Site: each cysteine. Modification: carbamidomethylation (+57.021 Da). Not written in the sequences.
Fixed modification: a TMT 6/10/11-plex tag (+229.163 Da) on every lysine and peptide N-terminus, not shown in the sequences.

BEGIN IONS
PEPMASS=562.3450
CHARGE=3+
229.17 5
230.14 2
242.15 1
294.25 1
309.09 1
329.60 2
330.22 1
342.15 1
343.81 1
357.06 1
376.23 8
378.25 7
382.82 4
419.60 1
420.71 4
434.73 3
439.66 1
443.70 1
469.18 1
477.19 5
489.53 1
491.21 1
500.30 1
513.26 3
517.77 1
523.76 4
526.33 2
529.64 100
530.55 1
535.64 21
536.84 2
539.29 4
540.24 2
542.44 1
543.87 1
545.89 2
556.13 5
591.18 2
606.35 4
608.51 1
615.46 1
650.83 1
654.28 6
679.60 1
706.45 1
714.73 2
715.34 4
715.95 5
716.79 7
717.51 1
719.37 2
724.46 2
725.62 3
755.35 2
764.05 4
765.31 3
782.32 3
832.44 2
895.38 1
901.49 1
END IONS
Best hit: KVS(+79.97)IIETK (confidence 99%)
PTMs: phosphorylation on S3; Molecular formula: C65[13C]12H137N13[15N]3O22P; Monoisotopic mass: 1684.0145 Da; Precursor mass error: -0.8 ppm; Share of listed intensity explained: 48%; Order taken from the database: K1-E6
Annotation:
| m/z | ion |
|---|---|
| 529.64 | precursor-H3PO4^3 |
| 376.23 | y1 |
| 378.25 | b3-H3PO4^2 |
| 556.13 | b6-H3PO4^2 |
| 477.19 | y2 |
| 434.73 | b4-H3PO4^2 |

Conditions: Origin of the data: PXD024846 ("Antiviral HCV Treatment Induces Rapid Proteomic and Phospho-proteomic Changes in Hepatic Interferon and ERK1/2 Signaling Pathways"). This sample is of Homo sapiens origin. The sample: material: liver biopsy; clinical group: chronic hepatitis C virus infection; treatment: before and after direct-acting antiviral therapy mixed in TMT plex. What were the spectra measured on? Orbitrap Fusion. MS2 resolution: low (0.5 m/z tolerance).